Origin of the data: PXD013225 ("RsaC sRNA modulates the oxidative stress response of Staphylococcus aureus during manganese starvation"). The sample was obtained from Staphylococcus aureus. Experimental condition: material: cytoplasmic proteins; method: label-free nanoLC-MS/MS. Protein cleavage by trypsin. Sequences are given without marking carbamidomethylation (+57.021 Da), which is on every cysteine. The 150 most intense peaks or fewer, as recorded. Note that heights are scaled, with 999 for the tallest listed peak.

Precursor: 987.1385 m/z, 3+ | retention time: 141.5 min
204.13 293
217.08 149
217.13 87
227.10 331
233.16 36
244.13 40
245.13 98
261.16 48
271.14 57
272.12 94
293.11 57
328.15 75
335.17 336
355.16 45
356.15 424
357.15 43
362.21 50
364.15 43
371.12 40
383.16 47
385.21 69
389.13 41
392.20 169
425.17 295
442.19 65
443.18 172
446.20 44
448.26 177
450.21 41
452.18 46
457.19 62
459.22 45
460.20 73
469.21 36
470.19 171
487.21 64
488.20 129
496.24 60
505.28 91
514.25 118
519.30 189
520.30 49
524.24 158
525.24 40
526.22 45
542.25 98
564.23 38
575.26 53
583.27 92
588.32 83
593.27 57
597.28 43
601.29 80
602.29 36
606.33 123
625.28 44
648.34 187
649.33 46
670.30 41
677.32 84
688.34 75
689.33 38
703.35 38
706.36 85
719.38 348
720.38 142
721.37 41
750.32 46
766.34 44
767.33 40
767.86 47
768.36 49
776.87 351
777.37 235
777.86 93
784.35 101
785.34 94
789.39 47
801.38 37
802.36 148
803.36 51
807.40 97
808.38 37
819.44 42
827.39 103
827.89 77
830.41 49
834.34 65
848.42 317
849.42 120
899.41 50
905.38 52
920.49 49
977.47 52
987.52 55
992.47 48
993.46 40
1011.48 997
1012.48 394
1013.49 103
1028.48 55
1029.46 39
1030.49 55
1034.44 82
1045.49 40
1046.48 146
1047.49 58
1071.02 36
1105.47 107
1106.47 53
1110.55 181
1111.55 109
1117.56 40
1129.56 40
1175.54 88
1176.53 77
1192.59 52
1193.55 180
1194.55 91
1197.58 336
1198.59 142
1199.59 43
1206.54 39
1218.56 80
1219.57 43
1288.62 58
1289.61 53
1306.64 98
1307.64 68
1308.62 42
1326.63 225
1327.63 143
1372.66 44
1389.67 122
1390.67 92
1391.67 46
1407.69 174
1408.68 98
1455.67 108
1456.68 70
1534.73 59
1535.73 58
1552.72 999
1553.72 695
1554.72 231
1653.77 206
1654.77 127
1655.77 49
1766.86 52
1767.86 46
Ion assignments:
1552.72	y14+
1011.48	y9+
1553.72	y14+ 13C
356.15	internal-PEE
1012.48	y9+ 13C
776.87	y14++
719.38	y7+
335.17	y3+
1197.58	y11+
227.10	internal-PE
848.42	y8+
204.13	y2+
777.37	y14++ 13C
1554.72	y14+ 13C2
1326.63	y12+
1653.77	y15+
519.30	y5+
648.34	y6+
1110.55	y10+
1193.55	b11+
448.26	y4+
1407.69	b13+
443.18	internal-PEES
470.19	b5-H2O+
392.20	internal-PFF
217.08	b2+
802.36	b8+
1046.48	b10+
1327.63	y12+ 13C
1198.59	y11+ 13C
720.38	y7+ 13C
488.20	b5+
1654.77	y15+ 13C
606.33	internal-PFFLT
1389.67	b13-H2O+
849.42	y8+ 13C
1111.55	y10+ 13C
1455.67	y13+
1013.49	y9+ 13C2
827.39	y15++
784.35	b8-H2O+
1306.64	b12+
245.13	internal-PF
1408.68	b13+ 13C
542.25	internal-PEESV
785.34	b8-NH3+
272.12	internal-N[Deamidated]GV
777.86	y14++ 13C2
1390.67	b13-H2O+ 13C
583.27	b6-H2O+
1194.55	b11+ 13C
505.28	internal-PFFL
1175.54	b11-H2O+
217.13	internal-PF-CO
601.29	b6+
827.89	y15++ 13C
328.15	internal-TPE
460.20	a5+
1456.68	y13+ 13C
385.21	internal-N[Deamidated]GVI
1307.64	b12+ 13C
457.19	internal-TPEE
1288.62	b12-H2O+
1047.49	b10+ 13C
293.11	internal-YE
1028.48	b10-H2O+
1766.86	y16+
803.36	b8+ 13C
362.21	internal-FLT
899.41	b9+
520.30	y5+ 13C
830.41	y8-H2O+
1655.77	y15+ 13C2
768.36	y14-NH3++
261.16	internal-FL
767.86	y14-H2O++
1767.86	y16+ 13C
1391.67	b13-H2O+ 13C2
446.20	internal-SNPF
357.15	internal-PEE 13C
1199.59	y11+ 13C2
364.15	internal-YEA
1308.62	y12-H2O+
389.13	b4+
670.30	b7-H2O+
371.12	b4-H2O+
1029.46	b10-NH3+
602.29	b6+ 13C
233.16	internal-FL-CO
Shortlist:
1) SEN[Deamidated]GVISNPFFLTPEESVYEAEALMGK	good
PTMs: deamidation on N3
Molecular formula: C132H199N29O46S
Precursor mass error: +3.1 ppm
Backbone bonds with an ion: 22 of 26
Protein match: Inosine-5'-monophosphate dehydrogenase (guaB, P65169)
Location: 91-117